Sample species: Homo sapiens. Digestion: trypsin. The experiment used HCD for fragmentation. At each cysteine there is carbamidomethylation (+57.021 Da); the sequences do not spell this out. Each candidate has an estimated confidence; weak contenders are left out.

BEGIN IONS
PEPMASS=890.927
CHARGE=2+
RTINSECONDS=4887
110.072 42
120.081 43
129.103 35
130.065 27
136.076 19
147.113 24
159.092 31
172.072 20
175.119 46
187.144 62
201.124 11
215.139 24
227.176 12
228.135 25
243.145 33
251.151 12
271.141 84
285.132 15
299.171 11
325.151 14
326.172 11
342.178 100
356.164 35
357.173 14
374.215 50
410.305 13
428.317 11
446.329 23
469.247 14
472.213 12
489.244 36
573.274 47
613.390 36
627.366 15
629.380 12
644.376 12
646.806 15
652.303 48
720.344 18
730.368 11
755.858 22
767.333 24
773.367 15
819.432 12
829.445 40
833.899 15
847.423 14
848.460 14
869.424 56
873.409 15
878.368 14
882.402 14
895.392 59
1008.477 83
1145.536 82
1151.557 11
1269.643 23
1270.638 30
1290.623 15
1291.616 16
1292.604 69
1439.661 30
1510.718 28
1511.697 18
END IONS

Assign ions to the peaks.
175.119 is y(1); 374.215 is y(3); 652.303 is y(5); 767.333 is y(6); 895.392 is y(7); 1008.477 is y(8); 1145.536 is y(9); 573.274 is y(9)(2+); 1439.661 is y(11); 720.344 is y(11)(2+); 1510.718 is y(12); 755.858 is y(12)(2+); 833.899 is y(14)(2+); 172.072 is b(2); 271.141 is b(3); 342.178 is b(4); 489.244 is b(5); 773.367 is b(7); 1292.604 is b(11); 646.806 is b(11)(2+); 472.213 is y(4)-NH3; 878.368 is y(7)-NH3; 243.145 is a(3); 882.402 is prec-NH3(2+); 228.135 is internal GVA; 251.151 is internal HL; 285.132 is internal FH; 110.072 is imm(H); 120.081 is imm(F); 136.076 is imm(Y)

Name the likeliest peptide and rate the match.
[Carbamyl]-AGVAFFHLQDYDQAR - 99%

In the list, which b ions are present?
b2, b3, b4, b5, b7 and b11.

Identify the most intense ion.
The signal at m/z 342.178 corresponds to b(4), namely the first 4 residues (AGVA), charge 1+.

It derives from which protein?
Tetratricopeptide repeat protein 9C (TTC9C, Q8N5M4), residues 114 to 128.

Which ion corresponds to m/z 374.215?
Peak at m/z 374.215, assigned y(3): the last 3 residues (QAR), charge 1+.